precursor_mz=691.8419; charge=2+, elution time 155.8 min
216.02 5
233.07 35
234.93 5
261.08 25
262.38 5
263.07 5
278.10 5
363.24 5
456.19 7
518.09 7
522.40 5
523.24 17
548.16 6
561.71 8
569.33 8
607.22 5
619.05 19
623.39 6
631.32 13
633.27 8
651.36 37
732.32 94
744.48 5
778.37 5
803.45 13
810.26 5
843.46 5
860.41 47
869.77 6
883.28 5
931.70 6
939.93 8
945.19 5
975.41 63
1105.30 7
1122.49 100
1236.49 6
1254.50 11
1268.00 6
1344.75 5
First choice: FLFDGAPIDEMK
Certainty: firm, 99%
PTMs: none | Molecular formula: C64H95N13O19S | Monoisotopic mass: 1381.6588 Da | Share of listed intensity explained: 73% | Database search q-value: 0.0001 | Species: Leishmania donovani | Measured neutral mass: 1381.669 Da | Residues whose order the peaks leave open: F1-L2, P7-E10
Explained peaks:
216.02 5 ?
233.07 35 a2
234.93 5 ?
261.08 25 b2 or y2-NH3
262.38 5 ?
263.07 5 ?
278.10 5 y2
363.24 5 ?
456.19 7 ?
518.09 7 ?
522.40 5 ?
523.24 17 b4
548.16 6 ?
561.71 8 y10++
569.33 8 ?
607.22 5 ?
619.05 19 ?
623.39 6 a6
631.32 13 ?
633.27 8 b6-H2O
651.36 37 b6
732.32 94 y6
744.48 5 ?
778.37 5 ?
803.45 13 y7
810.26 5 ?
843.46 5 ?
860.41 47 y8
869.77 6 ?
883.28 5 ?
931.70 6 ?
939.93 8 ?
945.19 5 ?
975.41 63 y9
1105.30 7 ?
1122.49 100 y10
1236.49 6 b11
1254.50 11 ?
1268.00 6 ?
1344.75 5 ?

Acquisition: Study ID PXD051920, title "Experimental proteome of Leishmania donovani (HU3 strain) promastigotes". The sample derives from Leishmania donovani. Sample details: strain: HU3; material: promastigote cells; time: mid-logarithmic growth phase; medium: RPMI with 10% fetal bovine serum and hemin. Proteins were proteolysed with trypsin. Mass spectrometer used: LTQ Orbitrap Velos. Low-resolution MS/MS; allow 0.5 m/z on fragment masses.